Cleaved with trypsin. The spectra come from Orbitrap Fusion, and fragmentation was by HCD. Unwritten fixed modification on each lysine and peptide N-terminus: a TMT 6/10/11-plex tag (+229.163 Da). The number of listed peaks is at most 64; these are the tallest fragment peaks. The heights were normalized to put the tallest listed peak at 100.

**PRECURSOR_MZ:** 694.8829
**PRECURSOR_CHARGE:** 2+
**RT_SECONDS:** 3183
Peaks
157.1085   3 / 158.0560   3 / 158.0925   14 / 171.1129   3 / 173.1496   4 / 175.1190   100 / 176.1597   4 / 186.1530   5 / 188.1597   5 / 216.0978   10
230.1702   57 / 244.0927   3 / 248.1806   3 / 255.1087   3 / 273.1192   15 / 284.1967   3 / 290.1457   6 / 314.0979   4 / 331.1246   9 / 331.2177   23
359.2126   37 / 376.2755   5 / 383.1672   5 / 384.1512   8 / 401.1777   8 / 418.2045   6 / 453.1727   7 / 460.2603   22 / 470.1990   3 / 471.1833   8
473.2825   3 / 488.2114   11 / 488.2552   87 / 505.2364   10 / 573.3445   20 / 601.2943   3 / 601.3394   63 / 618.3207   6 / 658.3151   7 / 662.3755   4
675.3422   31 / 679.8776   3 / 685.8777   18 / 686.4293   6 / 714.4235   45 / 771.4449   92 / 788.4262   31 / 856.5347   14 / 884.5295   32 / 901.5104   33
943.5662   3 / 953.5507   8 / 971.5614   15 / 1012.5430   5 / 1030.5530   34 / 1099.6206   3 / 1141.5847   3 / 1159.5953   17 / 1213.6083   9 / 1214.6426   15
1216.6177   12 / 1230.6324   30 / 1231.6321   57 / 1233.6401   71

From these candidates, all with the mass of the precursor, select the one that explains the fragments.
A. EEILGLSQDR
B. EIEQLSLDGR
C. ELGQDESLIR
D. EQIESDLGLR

A, EEILGLSQDR. Matching b and y ions: 18 for A, 7 for B, 4 for C and 5 for D.

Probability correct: 99%
Peak annotations: 157.1085 y1-H2O, 158.0925 y1-NH3, 171.1129 internal LG, 175.1190 y1, 216.0978 internal SQ, 230.1702 whole tag, 244.0927 internal QD, 273.1192 y2-NH3, 284.1967 internal ILG, 290.1457 y2, 331.1246 internal SQD, 331.2177 a1, 359.2126 b1, 401.1777 y3-NH3, 418.2045 y3, 460.2603 a2, 488.2114 y4-NH3, 488.2552 b2, 505.2364 y4, 573.3445 a3, 601.2943 y5-NH3, 601.3394 b3, 618.3207 y5, 658.3151 y6-NH3, 675.3422 y6, 685.8777 prec-H2O^2+, 686.4293 a4, 714.4235 b4, 771.4449 b5, 788.4262 y7, 856.5347 a6, 884.5295 b6, 901.5104 y8, 943.5662 a7, 953.5507 b7-H2O, 971.5614 b7, 1012.5430 y9-H2O, 1030.5530 y9, 1099.6206 b8, 1214.6426 b9